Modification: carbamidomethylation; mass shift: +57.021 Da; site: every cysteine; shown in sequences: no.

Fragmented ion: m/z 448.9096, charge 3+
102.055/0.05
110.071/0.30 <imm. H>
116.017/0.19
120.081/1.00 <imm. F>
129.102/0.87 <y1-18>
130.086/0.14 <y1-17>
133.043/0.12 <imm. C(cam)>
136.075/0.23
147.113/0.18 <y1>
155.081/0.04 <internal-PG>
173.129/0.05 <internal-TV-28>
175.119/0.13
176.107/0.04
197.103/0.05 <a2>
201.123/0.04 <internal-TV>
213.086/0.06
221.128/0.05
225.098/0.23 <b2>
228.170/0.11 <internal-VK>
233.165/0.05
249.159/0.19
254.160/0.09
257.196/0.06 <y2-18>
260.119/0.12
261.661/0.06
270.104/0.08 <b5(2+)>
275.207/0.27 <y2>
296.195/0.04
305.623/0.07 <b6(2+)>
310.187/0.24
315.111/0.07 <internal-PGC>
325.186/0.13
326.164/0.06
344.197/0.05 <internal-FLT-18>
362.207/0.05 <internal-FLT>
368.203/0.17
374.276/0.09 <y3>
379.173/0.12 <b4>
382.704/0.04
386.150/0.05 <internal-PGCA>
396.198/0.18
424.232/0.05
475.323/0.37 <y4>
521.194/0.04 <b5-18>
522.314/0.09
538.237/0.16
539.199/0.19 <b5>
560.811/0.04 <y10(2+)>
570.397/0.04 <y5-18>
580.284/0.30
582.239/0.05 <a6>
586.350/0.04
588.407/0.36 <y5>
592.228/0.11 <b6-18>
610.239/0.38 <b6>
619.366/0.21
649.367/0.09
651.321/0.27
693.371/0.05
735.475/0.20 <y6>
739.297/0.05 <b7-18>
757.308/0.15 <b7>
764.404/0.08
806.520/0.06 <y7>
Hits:
* HSPGCAFLTVKK	99%
PTMs: only the fixed ones | Formula: C60H97N17O16S | Calculated monoisotopic mass: 1343.7020 Da | Precursor mass error: +3.7 ppm | Share of listed intensity explained: 64% | Protein match: Baculoviral IAP repeat-containing protein 5 (Birc5, O70201) | Protein positions: 80-91 | Species: Mus musculus

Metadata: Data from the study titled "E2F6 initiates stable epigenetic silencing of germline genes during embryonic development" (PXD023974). Organism of origin: Mus musculus. Sample conditions: strain: E14TG2a embryonic stem cells; material: nuclear extract; genotype: control (no tagged E2F6); treatment: anti-HA immunoprecipitation. What were the spectra measured on? Q Exactive Plus.